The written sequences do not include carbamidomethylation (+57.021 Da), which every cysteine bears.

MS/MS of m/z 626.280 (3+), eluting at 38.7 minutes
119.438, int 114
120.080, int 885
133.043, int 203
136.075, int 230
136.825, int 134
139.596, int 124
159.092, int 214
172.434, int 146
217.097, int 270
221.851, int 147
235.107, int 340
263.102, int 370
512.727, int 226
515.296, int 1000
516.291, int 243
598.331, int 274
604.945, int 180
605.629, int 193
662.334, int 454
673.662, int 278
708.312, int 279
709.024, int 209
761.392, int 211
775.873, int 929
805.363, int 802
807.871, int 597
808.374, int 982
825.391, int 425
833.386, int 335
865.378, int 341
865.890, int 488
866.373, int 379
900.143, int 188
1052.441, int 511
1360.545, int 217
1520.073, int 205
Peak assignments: y5 at 515.296; y6 at 662.334; y7 at 825.391; y14 2+ at 807.871; y15 2+ at 865.378; b2 at 263.102; b8 at 866.373; b9 at 1052.441; y6-CH4SO at 598.331; y7-CH4SO at 761.392; y7-NH3 at 808.374; y14-CH4SO 2+ at 775.873; y15-CH4SO 2+ at 833.386; a2 at 235.107; precursor-CH4SO 3+ at 604.945; imm. F at 120.080; imm. Y at 136.075; imm. W at 159.092
Best candidate: FDSSDRSAWYM[Oxidation]GPVSR (prob. 90%)
PTMs: oxidation on M11
Calculated mass: 1875.8210 Da
Matched intensity: 66%
Bond coverage: 6 of 15
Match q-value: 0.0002
Source protein: Crk-like protein (CRKL, P46109)
Organism: Homo sapiens
Neutral mass: 1875.818 Da
Order not fixed by the main ion series: S3-A8, G12-R16

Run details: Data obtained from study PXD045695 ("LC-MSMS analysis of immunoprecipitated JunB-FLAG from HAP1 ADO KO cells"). Sample organism: Homo sapiens. The study asks whether N-terminal cysteine proteins are acetylated by NatA or oxidised by the oxygen-sensing enzyme ADO. Here, FLAG-tagged JunB was immunoprecipitated from ADO knockout HAP1 cells treated with control siRNA or siRNA against NAA10 or NAA20, with two biological replicates each. The JunB N-terminal acetylation status was then determined by LC-MS/MS. Conditions of this sample: strain: HAP1; material: cells; genotype: ADO knockout, transfected with JUNB-FLAG plasmid; health: chronic myelogenous leukemia derived cell line; treatment: non-targeting control siRNA; dose: 25 nM siRNA; medium: IMDM; extract: JUNB-FLAG immunoprecipitation (Flag-Trap), Arg-C digest. The fragmentation method was HCD, and the measurements were made on Orbitrap Eclipse.